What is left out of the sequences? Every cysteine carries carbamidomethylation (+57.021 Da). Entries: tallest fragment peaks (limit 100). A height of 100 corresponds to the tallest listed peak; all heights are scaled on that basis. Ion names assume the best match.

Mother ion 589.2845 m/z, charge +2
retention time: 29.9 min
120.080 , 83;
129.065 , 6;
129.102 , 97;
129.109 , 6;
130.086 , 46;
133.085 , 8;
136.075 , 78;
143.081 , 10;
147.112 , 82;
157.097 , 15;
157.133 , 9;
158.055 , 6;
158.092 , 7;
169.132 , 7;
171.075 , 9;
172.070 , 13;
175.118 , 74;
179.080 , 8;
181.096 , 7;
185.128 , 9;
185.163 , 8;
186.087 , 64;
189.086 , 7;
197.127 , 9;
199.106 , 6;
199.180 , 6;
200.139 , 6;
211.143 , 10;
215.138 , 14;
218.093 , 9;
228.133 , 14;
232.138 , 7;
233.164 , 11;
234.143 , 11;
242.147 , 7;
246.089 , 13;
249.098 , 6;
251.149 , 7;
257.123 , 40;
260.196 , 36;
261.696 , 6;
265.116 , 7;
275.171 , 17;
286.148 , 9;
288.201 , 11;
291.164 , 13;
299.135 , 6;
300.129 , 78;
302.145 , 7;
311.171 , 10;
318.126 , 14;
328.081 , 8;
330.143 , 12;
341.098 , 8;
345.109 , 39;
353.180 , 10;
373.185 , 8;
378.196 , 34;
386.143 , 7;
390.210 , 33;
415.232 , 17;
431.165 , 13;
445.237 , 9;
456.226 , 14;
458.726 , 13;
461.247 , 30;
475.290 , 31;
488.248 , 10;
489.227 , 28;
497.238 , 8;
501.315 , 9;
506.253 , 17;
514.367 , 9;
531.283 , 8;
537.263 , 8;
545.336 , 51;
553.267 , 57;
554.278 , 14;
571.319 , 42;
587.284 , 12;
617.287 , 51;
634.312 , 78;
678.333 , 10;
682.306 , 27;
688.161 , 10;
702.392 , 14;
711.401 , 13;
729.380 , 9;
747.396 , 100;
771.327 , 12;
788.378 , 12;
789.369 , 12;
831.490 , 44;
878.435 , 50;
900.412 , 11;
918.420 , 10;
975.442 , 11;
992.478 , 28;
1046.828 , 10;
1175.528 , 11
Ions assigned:
y1-H2O	129.102
y1-NH3	130.086
y1	147.112
a2	158.092
b2	186.087
y2	234.143
y3	291.164
b3	300.129
int(MLQ)	373.185
y4	378.196
b4	431.165
y5-H2O	488.248
y5-NH3	489.227
y5	506.253
y6-NH3	617.287
y6	634.312
y7-H2O	729.380
y7	747.396
y8	878.435
y9-NH3	975.442
y9	992.478
Assignment: (carb)-AANMLQQSGSK, confident
Calculated mass: 1176.5557 Da | Precursor error: -1.1 ppm | Bonds covered: 9 of 10 | Residues whose order the peaks leave open: A1-A2

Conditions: Source organism: Homo sapiens. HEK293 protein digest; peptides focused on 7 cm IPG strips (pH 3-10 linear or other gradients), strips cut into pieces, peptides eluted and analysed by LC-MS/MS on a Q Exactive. Recorded for this sample: run type: fraction series; strain: HEK293; material: cells; dose: 1 mg peptide; fraction: 04. Cleaved with trypsin. Fragmentation = HCD.